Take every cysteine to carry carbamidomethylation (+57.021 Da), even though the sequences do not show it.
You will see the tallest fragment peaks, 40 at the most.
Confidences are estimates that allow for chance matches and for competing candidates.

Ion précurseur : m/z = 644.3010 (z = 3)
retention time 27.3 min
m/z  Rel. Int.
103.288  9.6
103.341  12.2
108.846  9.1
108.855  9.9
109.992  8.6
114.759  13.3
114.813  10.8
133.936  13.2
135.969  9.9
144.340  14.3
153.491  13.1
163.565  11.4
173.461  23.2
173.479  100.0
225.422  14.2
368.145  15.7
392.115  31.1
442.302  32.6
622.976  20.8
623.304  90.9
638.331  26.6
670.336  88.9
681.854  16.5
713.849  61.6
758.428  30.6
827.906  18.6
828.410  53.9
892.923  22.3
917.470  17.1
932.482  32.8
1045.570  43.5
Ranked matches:
- M[Oxidation]EDLSPSTHNM[Oxidation]DVPVVK (prob. 90%)
Modifications: oxidation on M1 and oxidation on M11; Bond coverage: 6 of 16; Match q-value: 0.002; Precursor neutral mass: 1929.881 Da
Matched peaks:
ion	m/z
b3	392.115
y4	442.302
y12^2	670.336
y13-64^2	681.854
y13^2	713.849
y15^2	827.906
y8	917.470

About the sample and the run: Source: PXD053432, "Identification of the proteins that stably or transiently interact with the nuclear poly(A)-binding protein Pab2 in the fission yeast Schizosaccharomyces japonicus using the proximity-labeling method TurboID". The sample derives from Schizosaccharomyces japonicus. The study asks which proteins stably or transiently associate with the nuclear poly(A)-binding protein Pab2 in fission yeast Schizosaccharomyces japonicus, as part of work on Pab2's role in centromeric heterochromatin. Biotinylated proteins from a strain expressing Pab2-TurboID were compared with those from the untagged parental strain. Recorded for this sample: material: vegetative cells; genotype: parental strain (untagged); treatment: no bait (parental control); extract: streptavidin enrichment of biotinylated proteins. Proteolysis: trypsin. Instrument: Orbitrap Fusion, HCD.